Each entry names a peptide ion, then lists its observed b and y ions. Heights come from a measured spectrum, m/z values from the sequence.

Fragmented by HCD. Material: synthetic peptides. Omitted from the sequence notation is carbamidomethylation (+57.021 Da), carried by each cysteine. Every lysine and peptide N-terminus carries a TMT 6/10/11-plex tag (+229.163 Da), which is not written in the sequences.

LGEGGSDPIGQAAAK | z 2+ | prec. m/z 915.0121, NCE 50
	343.254 999 [b1]
	376.276 619 [y1]
	400.276 699 [b2]
	447.313 340 [y2]
	518.350 190 [y3]
	529.318 589 [b3]
	586.340 280 [b4]
	589.387 110 [y4]
	643.361 250 [b5]
	730.393 170 [b6]
	774.467 70 [y6]
	845.420 699 [b7]
	942.473 30 [b8]
	1055.557 10 [b9]
	1112.578 10 [b10]

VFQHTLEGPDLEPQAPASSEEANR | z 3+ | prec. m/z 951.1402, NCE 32
	175.119 50 [y1]
	289.162 20 [y2]
	329.239 60 [b1]
	360.199 90 [y3]
	371.216 110 [b4^2]
	421.740 360 [b5^2]
	476.307 50 [b2]
	478.282 100 [b6^2]
	480.723 130 [y9^2]
	489.242 80 [y4]
	516.241 50 [y10^2]
	542.803 430 [b7^2]
	571.314 250 [b8^2]
	604.366 190 [b3]
	618.284 30 [y5]
	619.840 50 [b9^2]
	628.797 320 [y12^2]
	677.354 999 [b10^2]
	705.316 60 [y6]
	733.896 260 [b11^2]
	741.424 170 [b4]
	792.348 110 [y7]
	798.417 619 [b12^2]
	842.472 150 [b5]
	846.943 40 [b13^2]
	863.385 70 [y8]
	910.973 50 [b14^2]
	946.491 30 [b15^2]
	955.556 140 [b6]
	960.438 839 [y9]
	1031.475 260 [y10]
	1084.599 220 [b7]
	1141.620 100 [b8]
	1159.534 40 [y11]
	1256.587 739 [y12]
	1353.700 40 [b10]
	1385.629 70 [y13]
	1466.784 30 [b11]
	1498.713 30 [y14]
	1595.827 100 [b12]

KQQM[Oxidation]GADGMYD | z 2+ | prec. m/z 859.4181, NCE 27
	297.108 70 [y2]
	524.305 20 [b5^2]
	559.823 90 [b6^2]
	587.428 60 [b1]
	617.337 999 [b7^2]
	645.847 150 [b8^2]
	711.368 609 [b9^2]
	715.487 30 [b2]
	728.256 10 [y7]
	792.899 559 [b10^2]
	843.545 50 [b3]
	875.291 10 [y8]
	990.581 20 [b4]
	1118.639 10 [b6]
	1131.408 10 [y10]
	1421.728 10 [b9]

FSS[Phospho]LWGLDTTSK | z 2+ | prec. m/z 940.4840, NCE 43
	376.276 669 [y1]
	377.239 999 [b1]
	463.308 669 [y2]
	464.271 460 [b2]
	564.355 420 [y3]
	665.403 929 [y4]
	780.430 320 [y5]
	893.514 140 [y6]
	950.536 410 [y7]
	1136.615 190 [y8]
	1249.699 60 [y9]

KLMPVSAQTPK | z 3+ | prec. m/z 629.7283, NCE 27
	237.168 85 [y2^2]
	287.692 53 [y3^2]
	350.760 74 [b2^2]
	351.721 21 [y4^2]
	376.276 149 [y1]
	416.280 733 [b3^2]
	464.806 32 [b4^2]
	473.328 999 [y2]
	514.341 393 [b5^2]
	528.816 170 [y8^2]
	557.857 266 [b6^2]
	574.376 340 [y3]
	593.375 425 [b7^2]
	657.404 627 [b8^2]
	700.512 21 [b2]
	702.435 149 [y4]
	707.928 914 [b9^2]
	773.472 74 [y5]
	831.553 96 [b3]
	860.504 181 [y6]
	959.572 32 [y7]
	1027.674 42 [b5]
	1056.625 181 [y8]
	1185.743 42 [b7]

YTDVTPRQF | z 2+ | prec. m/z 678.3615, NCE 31
	166.086 20 [y1]
	294.145 50 [y2]
	393.234 190 [b1]
	450.246 10 [y3]
	494.281 70 [b2]
	531.793 410 [b7^2]
	547.299 170 [y4]
	595.822 200 [b8^2]
	609.308 999 [b3]
	648.346 90 [y5]
	708.377 270 [b4]
	747.415 959 [y6]
	809.424 689 [b5]
	862.442 130 [y7]
	906.477 20 [b6]
	963.489 310 [y8]

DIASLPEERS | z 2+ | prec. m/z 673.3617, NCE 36
	106.050 20 [y1]
	262.151 390 [y2]
	345.197 849 [b1]
	391.194 999 [y3]
	458.281 360 [b2]
	520.236 20 [y4]
	529.318 400 [b3]
	616.350 829 [b4]
	620.840 330 [b9^2]
	729.434 749 [b5]
	817.405 160 [y7]
	826.487 20 [b6]
	888.442 240 [y8]
	955.530 260 [b7]
	1001.526 390 [y9]
	1084.572 80 [b8]

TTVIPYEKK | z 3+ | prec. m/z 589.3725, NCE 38
	331.218 240 [b1]
	367.270 230 [y2^2]
	376.276 210 [y1]
	431.792 50 [y3^2]
	432.266 240 [b2]
	513.323 90 [y4^2]
	531.334 589 [b3]
	561.850 999 [y5^2]
	618.392 220 [y6^2]
	644.418 509 [b4]
	667.926 60 [y7^2]
	695.921 50 [b8^2]
	718.450 120 [y8^2]
	733.534 60 [y2]
	862.576 40 [y3]
	904.534 20 [b6]
	1025.640 40 [y4]
	1033.577 30 [b7]
	1122.692 320 [y5]
	1235.776 30 [y6]

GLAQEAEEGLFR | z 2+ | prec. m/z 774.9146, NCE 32
	175.119 859 [y1]
	287.192 460 [b1]
	322.187 110 [y2]
	400.276 599 [b2]
	435.271 40 [y3]
	471.313 500 [b3]
	492.293 999 [y4]
	599.371 460 [b4]
	621.336 649 [y5]
	728.414 679 [b5]
	750.378 110 [y6]
	799.451 430 [b6]
	821.415 589 [y7]
	928.494 609 [b7]
	950.458 220 [y8]
	1057.536 509 [b8]
	1078.516 260 [y9]
	1114.558 519 [b9]
	1149.553 460 [y10]
	1227.642 320 [b10]
	1262.638 160 [y11]
	1374.710 220 [b11]

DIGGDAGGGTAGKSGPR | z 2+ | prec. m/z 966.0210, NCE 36
	175.119 90 [y1]
	272.172 90 [y2]
	329.193 100 [y3]
	345.197 949 [b1]
	416.225 110 [y4]
	458.281 280 [b2]
	501.798 40 [y8^2]
	515.303 150 [b3]
	572.324 110 [b4]
	587.331 50 [y11^2]
	622.849 699 [y12^2]
	687.351 999 [b5]
	708.873 40 [y14^2]
	737.384 70 [y15^2]
	758.388 230 [b6]
	793.926 739 [y16^2]
	872.431 60 [b8]
	878.965 70 [b16^2]
	901.542 70 [y7]
	1030.500 60 [b10]
	1059.611 50 [y9]
	1116.632 80 [y10]
	1173.654 140 [y11]
	1244.691 549 [y12]
	1473.761 110 [y15]

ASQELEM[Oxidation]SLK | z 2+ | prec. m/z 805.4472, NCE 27
	301.207 666 [b1]
	376.276 999 [y1]
	388.239 333 [b2]
	489.360 333 [y2]
	516.298 444 [b3]
	576.392 333 [y3]
	645.341 777 [b4]
	723.427 222 [y4]
	758.425 444 [b5]
	852.470 222 [y5]
	887.467 555 [b6]
	965.554 222 [y6]
	1034.503 111 [b7]
	1121.535 111 [b8]
	1309.687 111 [y9]

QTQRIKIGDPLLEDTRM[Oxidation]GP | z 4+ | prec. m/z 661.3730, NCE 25
	467.719 10 [y8^2]
	500.308 999 [b9^3]
	570.354 70 [b11^3]
	577.276 70 [y5]
	608.049 100 [b12^3]
	651.063 50 [b13^3]
	689.405 170 [b14^3]
	692.303 20 [y6]
	749.959 10 [b9^2]
	821.346 30 [y7]
	855.027 10 [b11^2]
	934.430 20 [y8]
	1144.567 120 [y10]